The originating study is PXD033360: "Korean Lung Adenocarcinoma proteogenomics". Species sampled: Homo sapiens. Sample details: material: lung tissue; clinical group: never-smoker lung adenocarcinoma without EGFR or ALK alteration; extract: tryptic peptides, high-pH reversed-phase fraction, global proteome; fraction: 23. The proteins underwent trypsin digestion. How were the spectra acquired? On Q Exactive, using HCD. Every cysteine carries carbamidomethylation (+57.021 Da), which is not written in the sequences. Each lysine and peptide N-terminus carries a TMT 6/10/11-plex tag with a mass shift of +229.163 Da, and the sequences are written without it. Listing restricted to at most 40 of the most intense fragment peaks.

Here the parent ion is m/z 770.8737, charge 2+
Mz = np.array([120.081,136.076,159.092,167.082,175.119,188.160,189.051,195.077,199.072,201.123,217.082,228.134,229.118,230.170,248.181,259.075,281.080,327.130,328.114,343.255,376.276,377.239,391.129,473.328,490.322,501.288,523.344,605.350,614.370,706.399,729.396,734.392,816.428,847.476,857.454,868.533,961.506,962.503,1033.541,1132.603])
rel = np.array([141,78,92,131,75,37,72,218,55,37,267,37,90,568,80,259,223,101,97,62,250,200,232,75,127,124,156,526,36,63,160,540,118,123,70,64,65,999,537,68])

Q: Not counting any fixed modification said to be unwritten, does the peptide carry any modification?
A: Yes, as follows: oxidation on M10.

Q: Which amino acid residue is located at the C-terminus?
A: Aspartate (D)

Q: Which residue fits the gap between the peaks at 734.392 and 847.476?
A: The residue matching the gap of 113.084 is leucine or isoleucine (L/I), residue mass 113.084.

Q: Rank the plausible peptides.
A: FLDELDAVQM(+15.99)D
Assignment confidence: 99%

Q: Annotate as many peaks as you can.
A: 281.080 (y2), 377.239 (b1), 490.322 (b2), 605.350 (b3), 734.392 (b4), 847.476 (b5), 962.503 (b6), 1033.541 (b7), 1132.603 (b8), 217.082 (y2-CH4SO), 391.129 (y3-H2O), 706.399 (a4), 201.123 (internal LD-CO), 228.134 (internal VQ), 229.118 (internal LD), 120.081 (immonium F), 230.170 (intact tag)

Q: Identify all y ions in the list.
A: y2.

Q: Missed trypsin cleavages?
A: No missed cleavages.

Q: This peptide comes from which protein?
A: DNA-directed RNA polymerases I and III subunit RPAC1 (POLR1C, O15160), residues 336 to 346.

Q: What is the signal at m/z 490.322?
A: m/z 490.322 is assigned as b2, that is, the first 2 residues (FL), charge 1+.